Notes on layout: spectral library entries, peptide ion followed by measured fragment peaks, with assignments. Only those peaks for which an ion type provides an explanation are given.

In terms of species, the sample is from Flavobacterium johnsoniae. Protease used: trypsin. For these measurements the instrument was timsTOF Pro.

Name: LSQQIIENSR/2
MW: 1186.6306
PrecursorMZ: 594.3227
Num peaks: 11
457.242 22 b4
505.235 58 y4
529.268 12 y9-17^2
570.325 15 b5
618.320 100 y5
683.404 10 b6
731.404 78 y6
859.465 30 y7
860.464 32 y7 iso1
969.512 67 y8-18
987.521 28 y8
Probability correct: 99%